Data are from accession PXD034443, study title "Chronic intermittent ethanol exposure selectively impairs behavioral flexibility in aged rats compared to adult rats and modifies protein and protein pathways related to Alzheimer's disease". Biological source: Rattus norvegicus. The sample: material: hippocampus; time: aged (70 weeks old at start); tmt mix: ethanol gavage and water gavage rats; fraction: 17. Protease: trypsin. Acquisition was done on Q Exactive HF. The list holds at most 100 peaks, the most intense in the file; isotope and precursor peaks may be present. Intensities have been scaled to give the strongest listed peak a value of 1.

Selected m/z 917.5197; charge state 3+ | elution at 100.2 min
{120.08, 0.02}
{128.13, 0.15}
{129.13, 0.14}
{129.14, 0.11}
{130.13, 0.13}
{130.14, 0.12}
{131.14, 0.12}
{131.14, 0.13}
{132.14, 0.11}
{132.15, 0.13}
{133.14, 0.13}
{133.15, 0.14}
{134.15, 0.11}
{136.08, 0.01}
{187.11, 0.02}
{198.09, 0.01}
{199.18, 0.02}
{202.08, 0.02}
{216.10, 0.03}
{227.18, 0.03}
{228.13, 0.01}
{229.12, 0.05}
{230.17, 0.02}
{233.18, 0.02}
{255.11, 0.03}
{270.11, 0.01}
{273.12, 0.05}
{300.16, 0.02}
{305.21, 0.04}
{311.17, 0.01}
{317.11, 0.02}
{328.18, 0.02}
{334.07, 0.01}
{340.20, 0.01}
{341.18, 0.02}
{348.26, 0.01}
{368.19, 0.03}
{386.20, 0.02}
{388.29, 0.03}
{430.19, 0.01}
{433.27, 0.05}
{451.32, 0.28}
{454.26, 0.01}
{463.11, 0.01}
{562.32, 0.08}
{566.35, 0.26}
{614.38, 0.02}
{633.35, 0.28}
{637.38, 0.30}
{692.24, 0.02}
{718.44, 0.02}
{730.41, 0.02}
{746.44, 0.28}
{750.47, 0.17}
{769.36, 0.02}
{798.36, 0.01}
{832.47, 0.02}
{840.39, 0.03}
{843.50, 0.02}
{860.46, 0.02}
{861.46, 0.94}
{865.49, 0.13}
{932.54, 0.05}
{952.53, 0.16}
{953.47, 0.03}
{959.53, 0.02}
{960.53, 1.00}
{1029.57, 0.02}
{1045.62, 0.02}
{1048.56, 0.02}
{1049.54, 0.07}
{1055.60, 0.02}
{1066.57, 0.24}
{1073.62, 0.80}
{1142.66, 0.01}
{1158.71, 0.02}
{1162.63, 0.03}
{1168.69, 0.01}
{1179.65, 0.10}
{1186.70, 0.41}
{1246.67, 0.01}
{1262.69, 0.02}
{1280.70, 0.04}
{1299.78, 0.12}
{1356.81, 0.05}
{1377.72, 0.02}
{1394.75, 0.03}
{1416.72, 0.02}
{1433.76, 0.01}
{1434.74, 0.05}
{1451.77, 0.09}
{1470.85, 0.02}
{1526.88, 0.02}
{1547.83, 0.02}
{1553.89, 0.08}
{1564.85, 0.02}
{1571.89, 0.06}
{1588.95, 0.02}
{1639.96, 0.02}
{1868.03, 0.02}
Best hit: [TMTpro]-QEAIDVLLLGNTLNSDLADK[TMTpro] (99%)
Mods: a TMTpro tag on the N-terminus and a TMTpro tag on K20; Elemental formula: C108[13C]14H206N26[15N]4O40; Precursor error: +0.5 ppm; Bond coverage: 19 of 19; Protein: Synaptojanin-1 (Synj1, Q62910); Order taken from the database: none
Annotation: tag reporter 128.13, tag reporter 129.13, tag reporter 129.14, tag reporter 130.13, tag reporter 130.14, tag reporter 131.14, tag reporter 131.14, tag reporter 132.14, tag reporter 132.15, tag reporter 133.14, tag reporter 133.15, tag reporter 134.15, int. NT-H2O 198.09, int. LL-CO 199.18, int. NS 202.08, int. NT 216.10, int. LL 227.18, int. LN 228.13, int. ID 229.12, int. GNT-H2O 255.11, int. GNT 273.12, int. AID 300.16, whole tag 305.21, int. NSD 317.11, int. LGNT 386.20, int. LNSD 430.19, b(1) 433.27, y(1) 451.32, b(2) 562.32, y(2) 566.35, b(3) 633.35, y(3) 637.38, a(4) 718.44, y(18)(3+) 730.41, b(4) 746.44, y(4) 750.47, b(5) 861.46, y(5) 865.49, a(6) 932.54, y(6) 952.53, b(6) 960.53, a(7) 1045.62, y(7)-H2O 1048.56, y(7)-NH3 1049.54, b(7)-H2O 1055.60, y(7) 1066.57, b(7) 1073.62, a(8) 1158.71, y(8)-NH3 1162.63, b(8)-H2O 1168.69, y(8) 1179.65, b(8) 1186.70, y(9)-H2O 1262.69, y(9) 1280.70, b(9) 1299.78, b(10) 1356.81, y(10)-NH3 1377.72, y(10) 1394.75, y(11)-H2O 1433.76, y(11)-NH3 1434.74, y(11) 1451.77, b(11) 1470.85, y(12)-NH3 1547.83, b(12)-H2O 1553.89, y(12) 1564.85, b(12) 1571.89, b(15)-H2O 1868.03